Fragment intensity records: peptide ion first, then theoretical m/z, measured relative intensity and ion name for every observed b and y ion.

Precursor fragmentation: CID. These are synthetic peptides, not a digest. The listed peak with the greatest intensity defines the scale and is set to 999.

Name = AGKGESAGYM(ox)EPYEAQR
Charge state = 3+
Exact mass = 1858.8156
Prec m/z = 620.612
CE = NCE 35
m/z | intensidade | atribuição
175.119 | 3 | y1+
222.116 | 1 | b5++
252.132 | 1 | y4++
257.161 | 19 | b3+
301.151 | 1 | b7++
303.178 | 40 | y2+
314.182 | 6 | b4+
333.664 | 18 | y5++
374.215 | 162 | y3+
382.190 | 449 | y6++
411.193 | 29 | b9++
443.225 | 97 | b5+
446.712 | 38 | y7++
484.711 | 219 | b10++
503.257 | 159 | y4+
520.229 | 191 | y8++
530.257 | 50 | b6+
549.232 | 705 | b11++
597.758 | 90 | b12++
601.294 | 160 | b7+
601.761 | 160 | y9++
630.272 | 13 | y10++
658.315 | 69 | b8+
665.790 | 29 | y11++
666.321 | 157 | y5+
679.290 | 52 | b13++
709.306 | 64 | y12++
743.811 | 104 | b14++
763.373 | 999 | y6+
773.828 | 2 | y13++
779.330 | 32 | b15++
802.338 | 19 | y14++
821.379 | 242 | b9+
843.359 | 79 | b16++
866.386 | 8 | y15++
892.416 | 317 | y7+
968.414 | 83 | b10+
1039.451 | 45 | y8+
1097.457 | 203 | b11+
1202.515 | 1 | y9+
1259.536 | 1 | y10+
1357.573 | 1 | b13+
$$$$

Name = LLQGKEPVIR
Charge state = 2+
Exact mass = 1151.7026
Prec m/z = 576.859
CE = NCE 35
m/z | intensidade | atribuição
175.119 | 44 | y1+
227.175 | 80 | b2+
288.203 | 29 | y2+
307.187 | 2 | y5++
335.200 | 1 | b6++
355.234 | 76 | b3+
371.235 | 34 | y6++
387.271 | 16 | y3+
399.745 | 23 | y7++
412.255 | 49 | b4+
433.261 | 7 | b8++
463.775 | 543 | y8++
484.324 | 704 | y4+
489.803 | 7 | b9++
520.317 | 463 | y9++
540.350 | 113 | b5+
613.367 | 528 | y5+
669.393 | 211 | b6+
741.462 | 212 | y6+
766.446 | 5 | b7+
798.483 | 999 | y7+
865.514 | 32 | b8+
926.542 | 312 | y8+
978.598 | 91 | b9+
1039.626 | 7 | y9+
$$$$

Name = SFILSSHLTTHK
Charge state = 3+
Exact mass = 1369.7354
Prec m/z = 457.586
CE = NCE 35
m/z | intensidade | atribuição
147.113 | 1 | y1+
235.108 | 129 | b2+
243.637 | 1 | y4++
284.172 | 1 | y2+
300.179 | 1 | y5++
348.192 | 60 | b3+
368.709 | 18 | y6++
385.219 | 3 | y3+
386.703 | 1 | b7++
412.225 | 31 | y7++
443.245 | 4 | b8++
461.276 | 1 | b4+
486.267 | 7 | y4+
493.769 | 2 | b9++
512.283 | 166 | y9++
544.293 | 1 | b10++
548.308 | 11 | b5+
568.825 | 999 | y10++
599.351 | 7 | y5+
612.822 | 4 | b11++
635.340 | 1 | b6+
642.359 | 14 | y11++
736.410 | 1 | y6+
772.399 | 2 | b7+
823.442 | 1 | y7+
885.483 | 1 | b8+
910.474 | 1 | y8+
986.531 | 1 | b9+
1023.558 | 1 | y9+
1087.578 | 1 | b10+
$$$$

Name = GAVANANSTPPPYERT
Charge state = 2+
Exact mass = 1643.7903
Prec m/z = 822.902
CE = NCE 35
m/z | intensidade | atribuição
276.167 | 16 | y2+
299.171 | 5 | b4+
405.209 | 22 | y3+
413.214 | 5 | b5+
484.251 | 12 | b6+
524.259 | 4 | y9++
568.273 | 9 | y4+
581.280 | 31 | y10++
598.294 | 15 | b7+
665.325 | 42 | y5+
673.820 | 10 | y12++
685.326 | 26 | b8+
709.339 | 45 | y13++
758.873 | 20 | y14++
762.378 | 74 | y6+
763.373 | 75 | b15++
786.374 | 224 | b9+
794.392 | 2 | y15++
859.431 | 999 | y7+
883.427 | 14 | b10+
960.479 | 79 | y8+
980.480 | 10 | b11+
1047.510 | 59 | y9+
1077.532 | 3 | b12+
1161.553 | 69 | y10+
1232.591 | 27 | y11+
1240.596 | 23 | b13+
1346.634 | 24 | y12+
1369.638 | 24 | b14+
1417.671 | 6 | y13+
$$$$

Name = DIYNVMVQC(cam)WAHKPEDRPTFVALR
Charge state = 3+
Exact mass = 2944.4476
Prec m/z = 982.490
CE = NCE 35
m/z | intensidade | atribuição
288.203 | 3 | y2+
303.192 | 5 | y5++
353.716 | 4 | y6++
359.240 | 9 | y3+
392.182 | 15 | b3+
402.242 | 7 | y7++
458.309 | 13 | y4+
480.293 | 213 | y8++
506.225 | 44 | b4+
537.806 | 79 | y9++
602.328 | 11 | y10++
605.293 | 101 | b5+
605.377 | 101 | y5+
650.854 | 315 | y11++
706.425 | 22 | y6+
714.902 | 204 | y12++
736.333 | 39 | b6+
759.337 | 24 | b12++
783.431 | 188 | y13++
803.477 | 96 | y7+
818.950 | 118 | y14++
823.384 | 13 | b13++
835.402 | 34 | b7+
871.911 | 17 | b14++
911.989 | 102 | y15++
936.432 | 37 | b15++
959.578 | 146 | y8+
992.005 | 133 | y16++
1056.034 | 451 | y17++
1071.996 | 30 | b17++
1074.605 | 21 | y9+
1105.568 | 509 | y18++
1120.522 | 6 | b18++
1123.491 | 21 | b9+
1171.046 | 999 | b19++
1171.088 | 999 | y19++
1203.648 | 12 | y10+
1220.622 | 230 | y20++
1244.580 | 15 | b20++
1277.644 | 202 | y21++
1294.115 | 13 | b21++
1300.701 | 17 | y11+
1309.570 | 12 | b10+
1329.633 | 28 | b22++
1359.176 | 139 | y22++
1380.608 | 20 | b11+
1386.175 | 63 | b23++
1415.718 | 1 | y23++
1428.796 | 6 | y12+
1517.666 | 39 | b12+
1565.855 | 2 | y13+
1636.892 | 1 | y14+
1645.761 | 84 | b13+
1871.857 | 11 | b15+
1986.884 | 26 | b16+
$$$$

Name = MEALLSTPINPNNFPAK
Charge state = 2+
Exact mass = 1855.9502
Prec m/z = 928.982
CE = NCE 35
m/z | intensidade | atribuição
261.090 | 2 | b2+
315.203 | 60 | y3+
332.127 | 49 | b3+
445.212 | 64 | b4+
451.230 | 1 | y8++
462.271 | 51 | y4+
556.298 | 8 | y10++
558.296 | 116 | b5+
576.314 | 12 | y5+
606.822 | 3 | y11++
645.328 | 44 | b6+
650.338 | 2 | y12++
690.357 | 7 | y6+
746.375 | 124 | b7+
763.422 | 46 | y14++
787.410 | 248 | y7+
798.941 | 43 | y15++
843.428 | 4 | b8+
863.462 | 3 | y16++
901.453 | 180 | y8+
956.512 | 25 | b9+
1014.537 | 15 | y9+
1070.555 | 69 | b10+
1111.589 | 999 | y10+
1167.608 | 1 | b11+
1212.637 | 244 | y11+
1281.651 | 19 | b12+
1299.669 | 393 | y12+
1395.694 | 47 | b13+
1412.753 | 105 | y13+
1525.837 | 39 | y14+
1542.762 | 108 | b14+
1596.874 | 2 | y15+
1639.815 | 1 | b15+
1710.852 | 15 | b16+
$$$$

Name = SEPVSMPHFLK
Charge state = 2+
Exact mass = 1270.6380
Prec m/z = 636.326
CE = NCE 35
m/z | intensidade | atribuição
217.082 | 18 | b2+
260.197 | 10 | y2+
314.135 | 11 | b3+
321.192 | 2 | y5++
407.265 | 13 | y3+
413.203 | 17 | b4+
430.228 | 2 | y7++
433.197 | 1 | b8++
500.235 | 16 | b5+
528.289 | 999 | y9++
544.324 | 6 | y4+
563.273 | 4 | b10++
592.810 | 10 | y10++
631.276 | 1 | b6+
641.377 | 58 | y5+
728.328 | 1 | b7+
772.417 | 37 | y6+
859.449 | 155 | y7+
865.387 | 13 | b8+
958.518 | 19 | y8+
1012.456 | 15 | b9+
1055.571 | 107 | y9+
1125.540 | 24 | b10+
$$$$

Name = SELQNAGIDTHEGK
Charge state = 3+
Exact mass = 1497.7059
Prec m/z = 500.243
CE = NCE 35
m/z | intensidade | atribuição
147.113 | 1 | y1+
204.134 | 6 | y2+
217.082 | 101 | b2+
235.622 | 1 | y4++
286.145 | 6 | y5++
330.166 | 19 | b3+
333.177 | 3 | y3+
343.659 | 9 | y6++
400.201 | 3 | y7++
428.712 | 62 | y8++
458.225 | 8 | b4+
464.230 | 17 | y9++
470.236 | 4 | y4+
521.252 | 78 | y10++
571.283 | 7 | y5+
572.267 | 6 | b5+
585.281 | 144 | y11++
641.823 | 999 | y12++
648.297 | 10 | b12++
676.807 | 4 | b13++
686.310 | 23 | y6+
700.326 | 4 | b7+
706.344 | 17 | y13++
799.394 | 3 | y7+
813.410 | 2 | b8+
856.416 | 11 | y8+
927.453 | 3 | y9+
928.437 | 2 | b9+
1041.496 | 9 | y10+
$$$$

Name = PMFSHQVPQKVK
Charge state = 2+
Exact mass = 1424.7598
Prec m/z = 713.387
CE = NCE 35
m/z | intensidade | atribuição
229.101 | 35 | b2+
246.181 | 34 | y2+
374.276 | 36 | y3+
376.169 | 38 | b3+
414.197 | 11 | b7++
463.201 | 39 | b4+
482.290 | 51 | y8++
502.335 | 19 | y4+
525.806 | 69 | y9++
526.753 | 55 | b9++
590.800 | 251 | b10++
599.341 | 999 | y10++
599.388 | 999 | y5+
600.260 | 292 | b5+
640.334 | 770 | b11++
664.861 | 133 | y11++
698.456 | 206 | y6+
728.318 | 196 | b6+
826.515 | 147 | y7+
827.387 | 850 | b7+
924.440 | 29 | b8+
963.573 | 156 | y8+
1050.605 | 133 | y9+
1052.498 | 103 | b9+
1180.593 | 84 | b10+
1197.674 | 65 | y10+
1279.662 | 26 | b11+
1328.714 | 2 | y11+
$$$$

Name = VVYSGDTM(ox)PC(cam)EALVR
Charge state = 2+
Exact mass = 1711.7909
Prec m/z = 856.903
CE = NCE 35
m/z | intensidade | atribuição
274.187 | 26 | y2+
362.207 | 28 | b3+
387.271 | 62 | y3+
422.721 | 4 | y7++
449.239 | 25 | b4+
458.309 | 97 | y4+
496.239 | 3 | y8++
506.261 | 18 | b5+
546.762 | 8 | y9++
587.351 | 53 | y5+
604.276 | 8 | y10++
621.288 | 59 | b6+
632.787 | 27 | y11++
676.303 | 160 | y12++
722.336 | 70 | b7+
747.382 | 24 | y6+
757.834 | 999 | y13++
807.369 | 48 | y14++
844.435 | 999 | y7+
869.371 | 166 | b8+
966.424 | 10 | b9+
991.470 | 215 | y8+
1092.518 | 190 | y9+
1126.454 | 21 | b10+
1207.545 | 104 | y10+
1255.497 | 63 | b11+
1264.566 | 182 | y11+
1326.534 | 45 | b12+
1351.598 | 163 | y12+
1439.618 | 52 | b13+
1514.661 | 52 | y13+
1538.687 | 84 | b14+
1613.730 | 1 | y14+
$$$$

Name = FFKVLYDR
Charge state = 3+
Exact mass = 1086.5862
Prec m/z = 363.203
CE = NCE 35
m/z | intensidade | atribuição
145.577 | 1 | y2++
175.119 | 82 | y1+
212.123 | 6 | b3++
227.108 | 101 | y3++
283.650 | 99 | y4++
290.146 | 206 | y2+
295.144 | 103 | b2+
318.199 | 225 | b5++
333.184 | 19 | y5++
397.232 | 436 | y6++
399.731 | 37 | b6++
423.239 | 34 | b3+
453.209 | 622 | y3+
457.245 | 23 | b7++
470.766 | 999 | y7++
522.307 | 111 | b4+
566.293 | 88 | y4+
635.392 | 61 | b5+
665.362 | 71 | y5+
798.455 | 1 | b6+
$$$$

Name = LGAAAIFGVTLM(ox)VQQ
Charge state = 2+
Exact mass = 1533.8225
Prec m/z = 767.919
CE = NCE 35
m/z | intensidade | atribuição
242.150 | 7 | b3+
275.135 | 69 | y2+
313.187 | 13 | b4+
374.203 | 59 | y3+
384.224 | 77 | b5+
497.308 | 178 | b6+
521.239 | 108 | y4+
634.323 | 102 | y5+
644.377 | 210 | b7+
701.398 | 87 | b8+
735.371 | 999 | y6+
800.466 | 918 | b9+
834.439 | 27 | y7+
891.460 | 227 | y8+
901.514 | 116 | b10+
1014.598 | 126 | b11+
1038.529 | 344 | y9+
1151.613 | 48 | y10+
1161.634 | 238 | b12+
1222.650 | 24 | y11+
1260.702 | 260 | b13+
1293.687 | 16 | y12+
1388.761 | 273 | b14+
$$$$

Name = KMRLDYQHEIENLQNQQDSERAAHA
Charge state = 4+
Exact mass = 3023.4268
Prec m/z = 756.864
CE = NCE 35
m/z | intensidade | atribuição
215.456 | 2 | b5+++
227.114 | 44 | y2+
260.143 | 1 | b2+
263.148 | 44 | y5++
269.811 | 2 | b6+++
286.135 | 12 | y8+++
298.151 | 18 | y3+
312.497 | 16 | b7+++
327.670 | 11 | y6++
328.821 | 14 | y9+++
358.183 | 24 | b8+++
369.188 | 26 | y4+
371.186 | 128 | y7++
371.508 | 128 | y10+++
401.198 | 6 | b9+++
404.213 | 12 | b6++
409.522 | 9 | y11+++
416.244 | 13 | b3+
428.699 | 35 | y8++
452.208 | 18 | y12+++
468.242 | 74 | b7++
489.903 | 51 | y13+++
492.728 | 17 | y9++
519.921 | 54 | b12+++
525.289 | 41 | y5+
529.328 | 27 | b4+
536.771 | 325 | b8++
556.758 | 59 | y10++
557.615 | 100 | b13+++
600.302 | 103 | b14+++
601.293 | 859 | b9++
608.626 | 41 | y16+++
613.779 | 85 | y11++
638.316 | 107 | b15+++
644.355 | 514 | b5+
651.640 | 44 | y17+++
654.332 | 125 | y6+
657.835 | 556 | b10++
677.808 | 175 | y12++
697.326 | 406 | y18+++
722.356 | 384 | b11++
723.688 | 213 | b17+++
741.364 | 232 | y7+
779.378 | 381 | b12++
791.372 | 224 | y14++
794.367 | 364 | y20+++
807.418 | 57 | b6+
832.709 | 13 | y21+++
834.056 | 17 | b20+++
835.920 | 491 | b13++
855.893 | 683 | y15++
856.391 | 683 | y8+
899.949 | 456 | b14++
912.435 | 999 | y16++
922.438 | 123 | y23+++
935.477 | 275 | b7+
956.970 | 171 | b15++
966.118 | 48 | y24+++
976.956 | 404 | y17++
984.449 | 153 | y9+
1021.000 | 111 | b16++
1045.486 | 243 | y18++
1072.536 | 44 | b8+
1085.029 | 43 | b17++
1109.515 | 11 | y19++
1112.508 | 45 | y10+
1142.542 | 101 | b18++
1201.578 | 13 | b9+
1226.551 | 79 | y11+
1248.560 | 3 | y21++
1250.580 | 74 | b20++
1314.662 | 5 | b10+
1328.630 | 5 | b21++
1354.609 | 9 | y12+
1383.153 | 2 | y23++
1399.667 | 2 | b23++
1443.705 | 3 | b11+
1448.673 | 3 | y24++
1467.693 | 14 | y13+
1468.197 | 14 | b24++
1581.736 | 5 | y14+
$$$$

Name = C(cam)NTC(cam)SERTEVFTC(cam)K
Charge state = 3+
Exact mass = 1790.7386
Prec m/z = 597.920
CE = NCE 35
m/z | intensidade | atribuição
204.599 | 6 | y3++
275.081 | 119 | b2+
278.133 | 9 | y4++
307.143 | 32 | y2+
376.129 | 33 | b3+
392.189 | 6 | y6++
408.191 | 60 | y3+
442.713 | 21 | y7++
454.671 | 46 | b7++
505.195 | 74 | b8++
520.763 | 152 | y8++
536.159 | 25 | b4+
555.260 | 333 | y4+
569.716 | 194 | b9++
585.285 | 77 | y9++
619.250 | 54 | b10++
623.191 | 54 | b5+
628.801 | 274 | y10++
654.328 | 287 | y5+
692.785 | 31 | b11++
708.816 | 452 | y11++
743.308 | 28 | b12++
752.234 | 17 | b6+
759.340 | 999 | y12++
783.371 | 64 | y6+
816.361 | 166 | y13++
823.324 | 125 | b13++
884.418 | 86 | y7+
908.335 | 29 | b7+
1009.383 | 17 | b8+
1040.519 | 5 | y8+
1138.425 | 23 | b9+
1169.562 | 4 | y9+
1384.562 | 4 | b11+
1485.610 | 7 | b12+
$$$$